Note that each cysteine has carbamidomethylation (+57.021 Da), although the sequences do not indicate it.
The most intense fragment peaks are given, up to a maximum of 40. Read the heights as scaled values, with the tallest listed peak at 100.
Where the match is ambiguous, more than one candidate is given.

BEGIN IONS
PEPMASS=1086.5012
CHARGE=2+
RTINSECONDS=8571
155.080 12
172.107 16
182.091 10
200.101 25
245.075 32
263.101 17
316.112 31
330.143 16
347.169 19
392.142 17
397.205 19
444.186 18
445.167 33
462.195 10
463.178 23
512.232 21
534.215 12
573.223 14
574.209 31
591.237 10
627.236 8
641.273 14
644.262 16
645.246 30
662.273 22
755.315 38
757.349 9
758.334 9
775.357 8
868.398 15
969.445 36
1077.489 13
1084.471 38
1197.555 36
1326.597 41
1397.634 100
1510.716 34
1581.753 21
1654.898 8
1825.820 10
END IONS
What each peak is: 172.107 a2, 182.091 b2-18, 200.101 b2, 245.075 int(DE), 263.101 int(FD), 316.112 int(DEA), 330.143 b3-17, 347.169 b3, 392.142 int(FDE), 397.205 y3, 444.186 b4-18, 445.167 b4-17, 462.195 b4, 463.178 int(AFDE), 512.232 y4, 573.223 b5-18, 574.209 b5-17, 591.237 b5, 641.273 y5, 644.262 b6-18, 645.246 b6-17, 662.273 b6, 755.315 y6, 757.349 b7-18, 758.334 b7-17, 775.357 b7, 868.398 y7, 969.445 y8, 1077.489 parent-18^2, 1084.471 y9, 1197.555 y10, 1326.597 y11, 1397.634 y12, 1510.716 y13, 1581.753 y14, 1825.820 y16
First choice: QAFDEAIAELDTLNEDSYK (very high, 99%)
Mods: none; Molecular formula: C94H142N22O37; Theoretical neutral mass: 2170.9906 Da; Error: -1.3 ppm; Intensity explained: 95%; Bonds covered: 15 of 18; Taxon: Sparus aurata; Neutral mass: 2170.988 Da; Residues the ladder does not order: Q1-A2, S17-K19

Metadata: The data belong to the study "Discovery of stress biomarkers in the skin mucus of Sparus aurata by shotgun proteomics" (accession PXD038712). The sample material stems from Sparus aurata. Sample details: material: skin mucus; treatment: hypoxia. The protein sample was treated with trypsin for digestion. The instrument used was Q Exactive.